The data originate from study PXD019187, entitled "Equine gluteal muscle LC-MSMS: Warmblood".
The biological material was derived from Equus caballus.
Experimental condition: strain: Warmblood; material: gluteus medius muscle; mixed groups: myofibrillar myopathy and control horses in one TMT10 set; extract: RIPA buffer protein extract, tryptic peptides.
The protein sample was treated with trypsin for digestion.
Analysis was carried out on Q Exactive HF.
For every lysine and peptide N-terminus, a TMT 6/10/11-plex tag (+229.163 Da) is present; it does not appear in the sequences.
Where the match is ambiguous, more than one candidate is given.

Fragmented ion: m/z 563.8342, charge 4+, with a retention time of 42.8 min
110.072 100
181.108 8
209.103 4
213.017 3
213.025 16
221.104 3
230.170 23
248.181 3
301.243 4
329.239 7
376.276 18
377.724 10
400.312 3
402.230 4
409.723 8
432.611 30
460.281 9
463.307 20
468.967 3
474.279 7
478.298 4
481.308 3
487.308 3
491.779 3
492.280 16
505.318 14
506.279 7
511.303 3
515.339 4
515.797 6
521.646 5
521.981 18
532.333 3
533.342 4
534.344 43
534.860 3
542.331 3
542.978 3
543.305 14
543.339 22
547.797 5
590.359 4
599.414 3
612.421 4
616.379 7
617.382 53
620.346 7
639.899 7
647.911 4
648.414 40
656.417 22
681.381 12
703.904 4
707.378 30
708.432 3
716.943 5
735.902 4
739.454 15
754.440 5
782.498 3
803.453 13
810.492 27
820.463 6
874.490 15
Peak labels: 376.28 is y1 +K, 505.32 is y2 +E, 620.35 is y3 +D, 707.38 is y4 +S, 820.46 is y5 +L, 648.41 is b7 2+, 432.61 is b7 3+, 716.94 is b8 2+ +H, 478.30 is b8 3+, 487.31 is y2-H2O, 639.90 is b7-NH3 2+, 708.43 is b8-NH3 2+, 110.07 is imm. H, 230.17 is tag ion
Candidate: RKPLNIDHLSDEK
Assignment confidence: 99%
Elemental formula: C91[13C]12H173N24[15N]3O28
Bonds covered: 6 of 12
Observed mass: 2251.308 Da
Likely interfering peptide: VVDLM[Oxidation]AHM[Oxidation]ASK, 3+, precursor 564.64. Ions: 463.31 is y2, 534.34 is y3, 543.34 is b3, 656.42 is b4, 681.38 is y4, 803.45 is b5, 874.49 is b6